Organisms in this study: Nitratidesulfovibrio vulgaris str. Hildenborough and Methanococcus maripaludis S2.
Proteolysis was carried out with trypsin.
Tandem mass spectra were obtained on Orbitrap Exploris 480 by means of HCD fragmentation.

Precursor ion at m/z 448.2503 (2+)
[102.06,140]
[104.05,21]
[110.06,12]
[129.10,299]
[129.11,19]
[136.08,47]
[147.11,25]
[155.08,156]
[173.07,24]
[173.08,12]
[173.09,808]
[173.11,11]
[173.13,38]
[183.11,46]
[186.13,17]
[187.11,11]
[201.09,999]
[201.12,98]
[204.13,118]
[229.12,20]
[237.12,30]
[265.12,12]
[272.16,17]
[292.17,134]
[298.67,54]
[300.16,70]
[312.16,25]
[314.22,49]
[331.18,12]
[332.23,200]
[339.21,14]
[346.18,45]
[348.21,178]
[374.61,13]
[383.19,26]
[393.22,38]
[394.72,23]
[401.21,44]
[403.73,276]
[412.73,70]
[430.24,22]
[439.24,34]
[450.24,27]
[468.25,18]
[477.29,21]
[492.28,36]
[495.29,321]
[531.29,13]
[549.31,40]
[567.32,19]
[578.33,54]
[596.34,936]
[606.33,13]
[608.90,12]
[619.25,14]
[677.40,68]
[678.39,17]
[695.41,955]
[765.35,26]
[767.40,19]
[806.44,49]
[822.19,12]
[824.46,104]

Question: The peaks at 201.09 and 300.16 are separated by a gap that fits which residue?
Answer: The gap equals 99.07 and corresponds to valine (V), which has a residue mass of 99.07.

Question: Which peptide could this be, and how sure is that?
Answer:
  AEVTYKGK, almost certain

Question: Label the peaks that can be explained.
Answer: {"102.06": "E immonium", "129.10": "y1-H2O", "136.08": "Y immonium", "147.11": "y1", "173.09": "a2", "173.13": "internal-VT-CO", "183.11": "internal-VT-H2O", "186.13": "y2-H2O", "187.11": "y2-NH3", "201.09": "b2", "201.12": "internal-VT", "204.13": "y2", "229.12": "internal-EV", "237.12": "internal-TY-CO", "265.12": "internal-TY", "272.16": "a3", "292.17": "internal-YK", "298.67": "y5^2", "300.16": "b3", "314.22": "y3-H2O", "332.23": "y3", "339.21": "y6-H2O^2", "348.21": "y6^2", "383.19": "b4-H2O", "393.22": "internal-TYK", "401.21": "b4", "403.73": "y7-H2O^2", "412.73": "y7^2", "439.24": "parent-H2O^2", "450.24": "internal-TYKG", "477.29": "y4-H2O", "492.28": "internal-VTYK", "495.29": "y4", "578.33": "y5-H2O", "596.34": "y5", "677.40": "y6-H2O", "678.39": "y6-NH3", "695.41": "y6", "806.44": "y7-H2O", "824.46": "y7"}

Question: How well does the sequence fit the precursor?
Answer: Computed m/z 448.2478, giving +5.5 ppm error.

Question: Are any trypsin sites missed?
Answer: Missed sites: 1, after K6.

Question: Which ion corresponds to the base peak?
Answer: The peak at m/z 201.09 is assigned to b2, which represents the first 2 residues (AE), charge 1+.

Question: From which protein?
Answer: Sulfite reductase, dissimilatory-type subunit gamma (dsvC, P45573, Nitratidesulfovibrio vulgaris), residues 2 to 9.